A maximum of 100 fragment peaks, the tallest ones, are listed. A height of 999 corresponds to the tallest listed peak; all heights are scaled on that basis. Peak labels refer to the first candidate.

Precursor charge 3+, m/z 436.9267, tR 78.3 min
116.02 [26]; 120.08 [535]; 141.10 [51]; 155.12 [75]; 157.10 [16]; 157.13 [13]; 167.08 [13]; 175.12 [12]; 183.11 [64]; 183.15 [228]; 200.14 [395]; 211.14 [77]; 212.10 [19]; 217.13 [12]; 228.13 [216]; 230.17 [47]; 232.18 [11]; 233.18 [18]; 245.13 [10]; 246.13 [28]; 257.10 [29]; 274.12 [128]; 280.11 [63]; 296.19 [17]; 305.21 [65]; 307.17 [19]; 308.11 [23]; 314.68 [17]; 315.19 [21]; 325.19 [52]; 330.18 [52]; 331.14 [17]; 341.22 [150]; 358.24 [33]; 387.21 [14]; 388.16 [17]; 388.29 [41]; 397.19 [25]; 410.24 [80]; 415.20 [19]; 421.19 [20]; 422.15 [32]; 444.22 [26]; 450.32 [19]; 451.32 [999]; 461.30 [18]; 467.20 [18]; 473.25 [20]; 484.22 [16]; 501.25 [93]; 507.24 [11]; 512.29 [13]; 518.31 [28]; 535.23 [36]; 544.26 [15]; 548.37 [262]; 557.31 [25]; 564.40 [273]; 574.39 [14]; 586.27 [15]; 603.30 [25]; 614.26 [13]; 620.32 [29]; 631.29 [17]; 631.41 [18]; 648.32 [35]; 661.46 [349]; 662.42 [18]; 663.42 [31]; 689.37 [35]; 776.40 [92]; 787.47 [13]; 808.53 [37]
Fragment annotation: 120.08 Imm-F, 183.15 PI-CO internal, 200.14 a2, 211.14 PI internal, 217.13 FP-CO internal, 228.13 b2, 245.13 FP internal, 246.13 LC(+57.02)-CO internal, 274.12 LC(+57.02) internal, 280.11 C(+57.02)F-CO internal, 305.21 intact tag, 308.11 C(+57.02)F internal, 341.22 b3, 387.21 ILC(+57.02) internal, 421.19 LC(+57.02)F internal, 451.32 y1, 473.25 a4, 484.22 b4-NH3, 501.25 b4, 564.40 y2, 620.32 a5, 631.29 b5-NH3, 648.32 b5, 661.46 y3, 808.53 y4
Rank 1: NILC(+57.02)FPIK(+304.21)
Match probability: 0.99
Other possibilities: nothing close
Precursor mass error: -1.0 ppm | Bonds covered: 6 of 7 | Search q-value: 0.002 | Protein match: cGMP-dependent 3',5'-cyclic phosphodiesterase (Pde2a, Q01062) | Location: 489-496 | Observed mass: 1307.758 Da | Order not shown by the fragments: N1-I2

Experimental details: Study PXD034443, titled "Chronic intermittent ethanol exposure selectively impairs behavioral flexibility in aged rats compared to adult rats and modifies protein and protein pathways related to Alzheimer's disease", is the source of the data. Taxonomy: Rattus norvegicus. Conditions of this sample: material: hippocampus; time: young adult (8 weeks old at start); tmt mix: ethanol gavage and water gavage rats; fraction: 13. Proteins were proteolysed with trypsin. Spectra from Q Exactive HF.